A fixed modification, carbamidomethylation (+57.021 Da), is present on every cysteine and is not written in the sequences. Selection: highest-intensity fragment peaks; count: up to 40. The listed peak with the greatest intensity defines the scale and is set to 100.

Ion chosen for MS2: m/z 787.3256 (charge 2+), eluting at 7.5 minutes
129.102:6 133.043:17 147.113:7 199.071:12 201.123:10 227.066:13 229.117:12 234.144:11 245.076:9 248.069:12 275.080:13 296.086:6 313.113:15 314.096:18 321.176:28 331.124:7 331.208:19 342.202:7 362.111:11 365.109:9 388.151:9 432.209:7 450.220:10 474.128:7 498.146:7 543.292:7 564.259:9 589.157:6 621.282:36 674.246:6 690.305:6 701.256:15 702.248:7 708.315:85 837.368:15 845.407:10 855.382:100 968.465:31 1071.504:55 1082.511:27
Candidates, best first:
  EDSCNLFSGNESSK (confidence 0.99)
PTMs: only the fixed ones
Calculated mass: 1572.6362 Da
Explained intensity: 75%
Backbone bonds with an ion: 11 of 13
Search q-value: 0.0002
Observed mass: 1572.637 Da
Fragment ions: {"129.102": "y1-H2O", "133.043": "imm C(cam)", "147.113": "y1", "227.066": "b2-H2O", "234.144": "y2", "245.076": "b2", "248.069": "SC internal", "275.080": "CN internal", "313.113": "NES-H2O internal", "314.096": "b3-H2O", "321.176": "y3", "331.124": "NES internal", "362.111": "SCN internal", "432.209": "y4-H2O", "450.220": "y4", "474.128": "b4-H2O", "564.259": "y5", "589.157": "b5-NH3", "621.282": "y6", "690.305": "y7-H2O", "701.256": "b6-H2O", "708.315": "y7", "837.368": "y8-H2O", "855.382": "y8", "968.465": "y9", "1082.511": "y10"}

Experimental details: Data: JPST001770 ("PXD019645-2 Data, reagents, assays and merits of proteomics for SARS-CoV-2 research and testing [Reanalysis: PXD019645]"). The protein sample was treated with trypsin for digestion. Mass spectrometer: Orbitrap Fusion Lumos.